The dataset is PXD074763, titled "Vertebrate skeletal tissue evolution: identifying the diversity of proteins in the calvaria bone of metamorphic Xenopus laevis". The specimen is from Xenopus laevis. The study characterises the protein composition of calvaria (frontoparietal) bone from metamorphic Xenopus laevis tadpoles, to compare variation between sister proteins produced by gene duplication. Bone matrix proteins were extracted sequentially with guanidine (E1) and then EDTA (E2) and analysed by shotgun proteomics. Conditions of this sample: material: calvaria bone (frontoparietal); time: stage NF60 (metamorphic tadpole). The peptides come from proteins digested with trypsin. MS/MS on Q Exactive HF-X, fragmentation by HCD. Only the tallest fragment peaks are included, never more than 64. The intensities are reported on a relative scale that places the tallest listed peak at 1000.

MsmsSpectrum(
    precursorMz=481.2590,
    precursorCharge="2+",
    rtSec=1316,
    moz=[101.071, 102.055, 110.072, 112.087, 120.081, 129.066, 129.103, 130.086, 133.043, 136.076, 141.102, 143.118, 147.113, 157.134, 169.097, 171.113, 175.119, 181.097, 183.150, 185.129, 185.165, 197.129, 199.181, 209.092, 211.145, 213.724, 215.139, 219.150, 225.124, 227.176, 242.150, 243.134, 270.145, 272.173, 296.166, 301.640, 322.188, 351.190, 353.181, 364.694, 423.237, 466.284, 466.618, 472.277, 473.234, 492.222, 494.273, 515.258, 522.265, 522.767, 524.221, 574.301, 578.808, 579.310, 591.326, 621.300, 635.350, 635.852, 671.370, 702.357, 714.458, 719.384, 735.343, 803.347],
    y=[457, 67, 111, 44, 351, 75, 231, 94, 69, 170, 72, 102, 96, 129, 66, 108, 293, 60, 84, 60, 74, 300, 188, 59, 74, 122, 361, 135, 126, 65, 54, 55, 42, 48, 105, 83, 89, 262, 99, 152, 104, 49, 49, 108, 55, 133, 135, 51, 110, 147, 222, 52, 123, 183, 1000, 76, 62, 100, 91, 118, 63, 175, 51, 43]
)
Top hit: EIQPATFR (prob. 0.99)
Modifications: none; Formula: C43H68N12O13; Matched intensity: 48%; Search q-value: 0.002; Neutral mass: 960.503 Da; Specificity: one end was not made by the enzyme
Assignments: {"175.119": "y1 +R", "322.188": "y2 +F", "423.237": "y3 +T", "494.273": "y4 +A", "591.326": "y5 +P", "296.166": "y5 2+", "719.384": "y6 +Q", "243.134": "b2 +EI", "574.301": "y5-NH3", "702.357": "y6-NH3", "351.190": "y6-H2O 2+", "225.124": "b2-H2O", "353.181": "b3-H2O", "102.055": "a1", "215.139": "a2", "141.102": "PA-CO internal", "169.097": "PA internal", "242.150": "IQ internal", "270.145": "PAT internal", "101.071": "imm(Q)", "112.087": "imm(R-NH3)", "120.081": "imm(F)"}